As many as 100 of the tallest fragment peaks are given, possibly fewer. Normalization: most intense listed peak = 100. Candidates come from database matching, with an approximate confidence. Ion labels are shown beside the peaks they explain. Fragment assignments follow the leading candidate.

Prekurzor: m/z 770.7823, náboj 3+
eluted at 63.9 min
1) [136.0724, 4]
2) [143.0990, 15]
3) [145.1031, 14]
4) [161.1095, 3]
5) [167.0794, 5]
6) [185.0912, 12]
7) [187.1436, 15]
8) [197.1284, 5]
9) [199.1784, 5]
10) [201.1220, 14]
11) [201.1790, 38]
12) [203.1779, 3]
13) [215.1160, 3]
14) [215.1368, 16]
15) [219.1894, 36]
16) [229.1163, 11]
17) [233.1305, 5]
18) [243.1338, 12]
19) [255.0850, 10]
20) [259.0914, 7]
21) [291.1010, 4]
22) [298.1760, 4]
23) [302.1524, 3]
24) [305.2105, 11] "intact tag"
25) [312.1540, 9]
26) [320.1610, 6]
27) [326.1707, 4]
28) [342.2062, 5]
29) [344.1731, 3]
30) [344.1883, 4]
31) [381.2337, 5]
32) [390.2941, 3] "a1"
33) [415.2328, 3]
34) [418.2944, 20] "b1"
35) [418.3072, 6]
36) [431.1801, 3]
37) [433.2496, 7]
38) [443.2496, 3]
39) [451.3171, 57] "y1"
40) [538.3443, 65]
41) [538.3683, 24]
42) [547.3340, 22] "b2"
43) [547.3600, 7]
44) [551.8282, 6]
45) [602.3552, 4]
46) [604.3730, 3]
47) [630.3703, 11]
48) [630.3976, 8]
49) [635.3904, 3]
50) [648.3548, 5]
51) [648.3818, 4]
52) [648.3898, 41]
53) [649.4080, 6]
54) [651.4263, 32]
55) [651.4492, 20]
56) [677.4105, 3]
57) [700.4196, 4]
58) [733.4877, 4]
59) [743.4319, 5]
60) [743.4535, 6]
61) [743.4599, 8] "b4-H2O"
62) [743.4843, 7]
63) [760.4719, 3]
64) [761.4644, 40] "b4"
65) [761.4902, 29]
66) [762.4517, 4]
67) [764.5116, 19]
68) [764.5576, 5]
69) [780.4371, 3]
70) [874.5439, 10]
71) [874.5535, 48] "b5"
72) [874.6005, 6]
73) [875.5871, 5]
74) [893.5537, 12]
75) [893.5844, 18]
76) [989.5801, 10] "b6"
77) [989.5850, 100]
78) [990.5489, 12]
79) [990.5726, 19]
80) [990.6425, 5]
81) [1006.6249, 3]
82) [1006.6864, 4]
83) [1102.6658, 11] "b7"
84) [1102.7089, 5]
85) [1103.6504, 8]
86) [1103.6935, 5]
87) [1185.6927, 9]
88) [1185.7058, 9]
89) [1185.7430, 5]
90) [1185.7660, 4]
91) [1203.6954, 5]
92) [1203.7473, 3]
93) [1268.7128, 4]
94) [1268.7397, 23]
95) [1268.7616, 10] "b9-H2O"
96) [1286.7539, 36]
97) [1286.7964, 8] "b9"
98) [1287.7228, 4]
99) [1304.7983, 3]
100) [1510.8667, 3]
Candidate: [iTRAQ8plex]-IEITLDIIAGQEQMK[iTRAQ8plex]
Match confidence: 98%
Other candidates: none found
Theoretical neutral mass: 2309.3126 Da; Error: +5.4 ppm; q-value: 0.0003; From protein: peptidylprolyl isomerase (Ahy_B04g068950, A0A444ZB74); Position in protein: 364-378; Residues the ladder does not order: I3-T4, I8-A9, G10-M14

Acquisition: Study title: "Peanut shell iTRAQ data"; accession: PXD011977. Material from Arachis hypogaea was analysed. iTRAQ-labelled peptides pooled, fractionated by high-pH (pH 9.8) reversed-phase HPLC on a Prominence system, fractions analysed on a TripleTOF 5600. Sample details: run type: fraction series; material: shell; extract: high-pH reversed-phase peptide fraction; itraq channels: mixed treatment conditions. Proteins were subjected to digestion with trypsin. For these measurements the instrument was TripleTOF 5600.